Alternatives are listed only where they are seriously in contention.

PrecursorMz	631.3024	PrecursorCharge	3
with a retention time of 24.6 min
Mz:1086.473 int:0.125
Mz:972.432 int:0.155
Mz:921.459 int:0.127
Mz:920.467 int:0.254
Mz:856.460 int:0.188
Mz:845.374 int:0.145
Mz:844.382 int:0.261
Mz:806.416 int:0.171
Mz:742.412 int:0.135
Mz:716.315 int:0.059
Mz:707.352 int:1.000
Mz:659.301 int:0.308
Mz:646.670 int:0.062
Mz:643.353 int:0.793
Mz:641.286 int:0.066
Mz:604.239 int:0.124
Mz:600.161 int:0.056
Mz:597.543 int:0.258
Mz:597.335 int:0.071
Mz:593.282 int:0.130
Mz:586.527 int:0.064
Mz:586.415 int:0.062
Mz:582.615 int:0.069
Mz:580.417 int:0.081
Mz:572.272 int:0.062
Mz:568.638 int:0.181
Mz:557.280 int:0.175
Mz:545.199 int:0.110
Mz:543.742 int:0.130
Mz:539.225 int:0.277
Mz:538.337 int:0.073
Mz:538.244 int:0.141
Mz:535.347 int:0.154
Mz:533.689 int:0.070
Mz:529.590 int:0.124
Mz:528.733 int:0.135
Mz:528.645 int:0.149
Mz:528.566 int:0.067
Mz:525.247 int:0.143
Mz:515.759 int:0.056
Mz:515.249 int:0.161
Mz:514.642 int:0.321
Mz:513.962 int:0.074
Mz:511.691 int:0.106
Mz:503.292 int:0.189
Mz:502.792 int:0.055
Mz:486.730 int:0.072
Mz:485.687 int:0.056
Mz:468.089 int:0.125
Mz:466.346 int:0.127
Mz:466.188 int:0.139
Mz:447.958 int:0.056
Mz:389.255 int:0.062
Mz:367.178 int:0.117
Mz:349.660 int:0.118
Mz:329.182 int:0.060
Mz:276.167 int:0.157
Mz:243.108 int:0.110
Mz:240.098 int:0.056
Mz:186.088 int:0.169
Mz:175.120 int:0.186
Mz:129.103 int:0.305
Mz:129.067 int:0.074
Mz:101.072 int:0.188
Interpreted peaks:
101.07,immonium Q
175.12,y1
276.17,y2
329.18,b3
349.66,b8-H2O^2
389.26,y3
486.73,b10^2
503.29,y4
515.25,b5
515.76,y9-H2O^2
543.74,b11^2
572.27,b6
593.28,b12^2
641.29,b7-H2O
643.35,y6-CH4SO
659.30,b7
707.35,y6
716.32,b8
806.42,y7
844.38,b9
856.46,y8-CH4SO
920.47,y8
972.43,b10
1086.47,b11
Putative IDs: {"KAEADGSGQQNVGM[+15.9949]NLTR": "confident"}
Formula: C74H126N26O30S
Calculated mass: 1890.8854 Da
Precursor error: -0.0 ppm
Cleavages seen: 13 of 17
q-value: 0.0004
Protein match: Polyhomeotic-like protein 1 (PHC1, P78364)
Protein's organism: Homo sapiens

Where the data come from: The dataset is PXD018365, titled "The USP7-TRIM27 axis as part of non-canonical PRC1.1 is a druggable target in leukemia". Sample: Homo sapiens. Sample details: strain: K562; genotype: expressing GFP-RING1B; treatment: vehicle (DMSO); extract: GFP-Trap pull-down. Proteins were cut into peptides with trypsin. The mass spectrometer used was Q Exactive, with HCD as the fragmentation method.